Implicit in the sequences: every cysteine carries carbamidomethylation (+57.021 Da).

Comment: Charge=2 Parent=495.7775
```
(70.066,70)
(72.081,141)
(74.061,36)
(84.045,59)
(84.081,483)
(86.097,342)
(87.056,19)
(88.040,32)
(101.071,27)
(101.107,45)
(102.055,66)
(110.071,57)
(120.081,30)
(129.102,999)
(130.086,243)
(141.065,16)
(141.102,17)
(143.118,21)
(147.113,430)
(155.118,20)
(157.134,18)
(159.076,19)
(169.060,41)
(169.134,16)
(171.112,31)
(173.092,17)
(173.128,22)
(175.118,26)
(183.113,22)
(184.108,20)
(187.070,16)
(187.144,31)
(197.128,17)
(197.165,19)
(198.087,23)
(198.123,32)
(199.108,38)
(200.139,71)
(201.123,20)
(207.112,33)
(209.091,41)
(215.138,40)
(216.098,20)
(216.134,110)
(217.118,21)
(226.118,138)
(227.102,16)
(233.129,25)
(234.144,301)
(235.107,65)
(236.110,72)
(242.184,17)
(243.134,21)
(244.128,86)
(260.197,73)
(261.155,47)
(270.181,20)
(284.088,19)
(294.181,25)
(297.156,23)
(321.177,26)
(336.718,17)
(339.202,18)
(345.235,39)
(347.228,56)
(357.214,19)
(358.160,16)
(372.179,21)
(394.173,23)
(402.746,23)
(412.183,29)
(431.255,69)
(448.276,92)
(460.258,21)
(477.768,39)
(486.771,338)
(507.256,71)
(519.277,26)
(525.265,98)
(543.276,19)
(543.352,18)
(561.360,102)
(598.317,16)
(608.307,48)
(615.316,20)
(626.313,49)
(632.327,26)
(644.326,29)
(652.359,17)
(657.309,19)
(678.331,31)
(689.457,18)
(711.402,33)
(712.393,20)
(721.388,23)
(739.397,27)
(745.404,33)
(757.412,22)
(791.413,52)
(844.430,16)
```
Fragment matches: [(147.113, "y1+ +K"), (234.144, "y2+ +S"), (347.228, "y3+ +L"), (448.276, "y4+ +T"), (561.360, "y5+ +L"), (689.457, "y6+ +K"), (345.235, "y6++"), (402.746, "y7++ +D"), (431.255, "y8++ +G"), (187.070, "b2+ +EG"), (543.276, "b5+ +DKL"), (644.326, "b6+ +T"), (757.412, "b7+ +L"), (844.430, "b8+ +S"), (129.102, "y1-H2O+"), (130.086, "y1-NH3+"), (216.134, "y2-H2O+"), (217.118, "y2-NH3+"), (543.352, "y5-H2O+"), (336.718, "y6-NH3++"), (169.060, "b2-H2O+"), (284.088, "b3-H2O+"), (412.183, "b4-H2O+"), (525.265, "b5-H2O+"), (626.313, "b6-H2O+"), (739.397, "b7-H2O+"), (102.055, "a1+"), (159.076, "a2+"), (486.771, "precursor-H2O++"), (173.128, "LS-CO internal"), (183.113, "LS-H2O internal"), (187.144, "LT-CO internal"), (197.128, "LT-H2O internal"), (201.123, "LS internal"), (215.138, "LT internal"), (242.184, "KL internal"), (244.128, "DK internal"), (357.214, "DKL internal"), (74.061, "T immonium"), (84.045, "E-H2O immonium"), (84.081, "K-NH3 immonium"), (86.097, "L/I immonium"), (88.040, "D immonium"), (101.107, "K immonium")]
Putative peptide: EGDKLTLSK
Match probability: 0.99
Modified residues: none
Monoisotopic mass: 989.5393 Da
Bonds covered: 8 of 8
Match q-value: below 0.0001
Order not fixed by the main ion series: none

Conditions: Origin (species): Danio rerio. Proteomics of whole brain homogenates from zebrafish larvae carrying the gabra1 sa43718 nonsense allele compared with wildtype siblings. Pools of nine brains per genotype with two biological replicates were analysed to find proteins with abnormal expression after loss of gabra1 function. Recorded for this sample: material: whole brain homogenate. Enzymatic digestion was performed using trypsin. What were the spectra measured on? Q Exactive.